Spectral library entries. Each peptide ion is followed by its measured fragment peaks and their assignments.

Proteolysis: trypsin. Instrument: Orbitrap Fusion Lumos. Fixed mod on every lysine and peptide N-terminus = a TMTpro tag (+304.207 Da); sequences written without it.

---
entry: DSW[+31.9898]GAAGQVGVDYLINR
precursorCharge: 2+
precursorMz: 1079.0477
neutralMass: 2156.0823
mz: [226.809, 226.825, 230.169, 243.378, 272.135, 289.161, 305.214, 362.235, 371.191, 402.245, 419.258, 420.239, 430.706, 452.503, 462.724, 490.330, 507.273, 515.329, 518.325, 524.298, 603.414, 631.408, 632.412, 661.360, 678.391, 725.341, 745.321, 782.362, 786.487, 793.417, 825.406, 853.399, 887.531, 914.524, 915.528, 924.438, 949.504, 981.454, 1047.069, 1048.573, 1050.592, 1070.040, 1091.493, 1109.513, 1208.592, 1233.651, 1265.603, 1304.693, 1364.685, 1375.728, 1432.744, 1479.701, 1633.799, 1737.852, 1852.877, 1927.909, 1966.882, 1979.911, 1982.946, 1984.939, 1995.941, 1999.955, 2001.969, 2176.710]
I: [5, 59, 8, 3, 4, 5, 5, 4, 3, 5, 7, 29, 3, 4, 4, 9, 4, 5, 60, 7, 11, 80, 96, 4, 100, 7, 5, 7, 5, 9, 8, 26, 4, 13, 59, 14, 15, 7, 6, 11, 14, 28, 4, 18, 10, 18, 5, 16, 4, 5, 12, 16, 19, 33, 5, 5, 4, 4, 5, 7, 22, 28, 31, 5]
annotation: [null, null, null, null, "y2-NH3", "y2", "whole tag", null, "internal-VGVD", "y3", null, "b1", null, null, null, null, "b2", "y4", null, null, null, null, null, "y5-NH3", "y5", "b3", null, "b4", null, "y6", "a5", "b5", null, null, null, "b6", "y8", "b7", null, "y9", null, "p-H2O 2+", "b8-H2O", "b8", "b9", "y11", "b10", "y12", "b11", "y13", "y14", "b12", "y15-NH3", "y16", null, null, null, null, null, null, null, null, null, null]
Confidence: 90%